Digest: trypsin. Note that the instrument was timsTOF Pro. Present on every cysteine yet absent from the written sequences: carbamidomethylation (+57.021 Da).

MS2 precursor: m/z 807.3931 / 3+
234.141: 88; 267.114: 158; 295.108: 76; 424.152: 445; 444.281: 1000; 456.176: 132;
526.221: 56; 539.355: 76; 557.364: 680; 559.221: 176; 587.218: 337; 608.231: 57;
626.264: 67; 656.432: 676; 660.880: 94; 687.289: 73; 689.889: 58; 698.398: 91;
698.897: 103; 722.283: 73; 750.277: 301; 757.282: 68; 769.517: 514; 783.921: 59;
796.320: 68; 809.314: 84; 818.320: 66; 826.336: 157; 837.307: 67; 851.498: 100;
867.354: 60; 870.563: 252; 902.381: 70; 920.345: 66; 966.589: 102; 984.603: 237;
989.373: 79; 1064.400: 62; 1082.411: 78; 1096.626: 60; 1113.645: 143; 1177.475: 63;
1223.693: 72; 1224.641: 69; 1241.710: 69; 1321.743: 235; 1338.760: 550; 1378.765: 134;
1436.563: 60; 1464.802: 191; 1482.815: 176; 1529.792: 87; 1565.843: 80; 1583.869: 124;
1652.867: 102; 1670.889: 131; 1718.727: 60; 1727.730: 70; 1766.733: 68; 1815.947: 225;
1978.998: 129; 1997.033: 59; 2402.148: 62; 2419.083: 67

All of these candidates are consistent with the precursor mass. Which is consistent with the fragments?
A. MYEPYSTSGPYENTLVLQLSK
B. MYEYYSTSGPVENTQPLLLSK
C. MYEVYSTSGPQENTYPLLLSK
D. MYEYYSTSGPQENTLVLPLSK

D: MYEYYSTSGPQENTLVLPLSK. b and y ions matched: 4 for A, 14 for B, 4 for C and 22 for D.

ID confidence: firm
Fragment assignments:
234.14 y(2)+
267.11 a(2)+
295.11 b(2)+
424.15 b(3)+
444.28 y(4)+
456.18 internal-YEY
539.36 y(5)-H2O+
557.36 y(5)+
559.22 a(4)+
587.22 b(4)+
656.43 y(6)+
660.88 y(12)-H2O++
689.89 y(13)-NH3++
698.40 y(13)++
698.90 y(13)++ iso1
722.28 a(5)+
750.28 b(5)+
769.52 y(7)+
783.92 y(15)-NH3++
809.31 a(6)+
837.31 b(6)+
870.56 y(8)+
920.35 b(7)-H2O+
966.59 y(9)-H2O+
984.60 y(9)+
1064.40 b(9)-H2O+
1082.41 b(9)+
1096.63 y(10)-NH3+
1113.65 y(10)+
1223.69 y(11)-H2O+
1241.71 y(11)+
1321.74 y(12)-NH3+
1338.76 y(12)+
1378.77 y(13)-NH3+
1436.56 b(12)+
1464.80 y(14)-H2O+
1482.82 y(14)+
1565.84 y(15)-H2O+
1583.87 y(15)+
1652.87 y(16)-H2O+
1670.89 y(16)+
1815.95 y(17)-H2O+
1979.00 y(18)-H2O+
1997.03 y(18)+